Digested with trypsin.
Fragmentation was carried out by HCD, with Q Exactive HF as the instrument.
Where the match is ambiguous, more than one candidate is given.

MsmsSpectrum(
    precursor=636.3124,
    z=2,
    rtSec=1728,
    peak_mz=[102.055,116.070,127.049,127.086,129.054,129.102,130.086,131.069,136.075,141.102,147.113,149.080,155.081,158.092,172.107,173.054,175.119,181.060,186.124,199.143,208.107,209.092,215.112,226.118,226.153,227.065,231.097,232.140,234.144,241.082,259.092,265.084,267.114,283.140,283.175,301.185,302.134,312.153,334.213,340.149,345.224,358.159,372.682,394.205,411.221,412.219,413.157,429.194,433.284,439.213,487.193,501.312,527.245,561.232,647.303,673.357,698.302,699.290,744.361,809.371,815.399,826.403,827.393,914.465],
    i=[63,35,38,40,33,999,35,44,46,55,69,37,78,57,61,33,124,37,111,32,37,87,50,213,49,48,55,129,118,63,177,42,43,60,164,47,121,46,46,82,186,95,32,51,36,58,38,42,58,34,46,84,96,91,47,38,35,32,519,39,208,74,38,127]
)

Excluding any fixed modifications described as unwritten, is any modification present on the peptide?
No.

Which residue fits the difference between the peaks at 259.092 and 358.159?
Gap of 99.067 observed, consistent with residue mass 99.068 for valine (V).

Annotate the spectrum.
y1 = 175.119; y7 = 647.303; y8 = 744.361; y8^2+ = 372.682; y9 = 815.399; y10 = 914.465; b2 = 259.092; b3 = 358.159; y1-NH3 = 158.092; b2-H2O = 241.082; b3-H2O = 340.149; b4-H2O = 439.213; a1 = 102.055; a2 = 231.097; internal APG = 226.118; internal APGG = 283.140

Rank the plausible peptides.
1) EEVVAPGGAGTER (0.99)

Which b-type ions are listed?
b2 and b3.

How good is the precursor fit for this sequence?
Expected m/z 636.3149; deviation -4.0 ppm.

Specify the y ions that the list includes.
y1, y7, y8, y9 and y10.